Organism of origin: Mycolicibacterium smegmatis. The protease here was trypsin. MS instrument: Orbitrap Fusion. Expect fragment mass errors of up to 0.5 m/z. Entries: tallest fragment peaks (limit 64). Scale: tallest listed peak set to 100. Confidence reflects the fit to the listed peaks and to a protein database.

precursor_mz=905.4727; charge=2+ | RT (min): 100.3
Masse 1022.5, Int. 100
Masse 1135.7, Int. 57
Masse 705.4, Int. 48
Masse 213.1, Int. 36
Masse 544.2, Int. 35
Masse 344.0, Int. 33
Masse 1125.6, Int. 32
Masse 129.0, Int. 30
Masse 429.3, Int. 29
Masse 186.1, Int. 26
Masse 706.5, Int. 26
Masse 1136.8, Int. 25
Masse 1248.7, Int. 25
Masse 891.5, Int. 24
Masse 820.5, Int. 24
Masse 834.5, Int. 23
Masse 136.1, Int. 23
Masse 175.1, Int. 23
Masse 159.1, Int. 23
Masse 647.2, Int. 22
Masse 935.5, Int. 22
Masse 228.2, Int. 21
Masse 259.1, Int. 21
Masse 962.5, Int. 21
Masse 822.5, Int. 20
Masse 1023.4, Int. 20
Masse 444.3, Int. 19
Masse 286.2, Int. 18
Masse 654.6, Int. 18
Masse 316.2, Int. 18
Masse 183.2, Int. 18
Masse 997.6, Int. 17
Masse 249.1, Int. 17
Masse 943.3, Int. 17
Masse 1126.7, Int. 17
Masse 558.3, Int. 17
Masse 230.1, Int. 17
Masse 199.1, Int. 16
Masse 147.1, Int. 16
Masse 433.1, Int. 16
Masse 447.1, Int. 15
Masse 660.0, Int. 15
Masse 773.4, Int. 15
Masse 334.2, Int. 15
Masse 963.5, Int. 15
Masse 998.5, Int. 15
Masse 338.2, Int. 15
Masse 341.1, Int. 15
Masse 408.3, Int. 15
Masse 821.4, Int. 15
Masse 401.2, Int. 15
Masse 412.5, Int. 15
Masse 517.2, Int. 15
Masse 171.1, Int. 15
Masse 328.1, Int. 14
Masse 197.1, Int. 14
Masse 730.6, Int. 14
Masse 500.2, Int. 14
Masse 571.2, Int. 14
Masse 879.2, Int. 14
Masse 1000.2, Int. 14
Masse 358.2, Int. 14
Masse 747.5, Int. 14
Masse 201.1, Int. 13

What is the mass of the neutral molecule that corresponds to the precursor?
1808.931 Da [(m/z − 1.00728) × 2].

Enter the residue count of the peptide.
16 residues in total.

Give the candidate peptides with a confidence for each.
* EFGLDLISTSPNVVYR (0.99)

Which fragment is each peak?
- y9, 1022.5
- y10, 1135.7
- b5-H2O, 544.2
- b4-H2O, 429.3
- y10 M+1, 1136.8
- y11, 1248.7
- y7, 834.5
- immonium Y, 136.1
- y1, 175.1
- y8, 935.5
- b2-H2O, 259.1
- y9 M+1, 1023.4
- b3-H2O, 316.2
- a2, 249.1
- b4, 447.1
- b3, 334.2
- y2, 338.2
- y6, 747.5

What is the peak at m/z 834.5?
The ion y7 gives the peak at m/z 834.5; it corresponds to the last 7 residues (SPNVVYR), charge 1+.

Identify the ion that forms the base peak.
Ion y9 is the peak at m/z 1022.5: the last 9 residues (STSPNVVYR), charge 1+.

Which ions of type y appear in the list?
y1, y2, y6, y7, y8, y9, y10 and y11.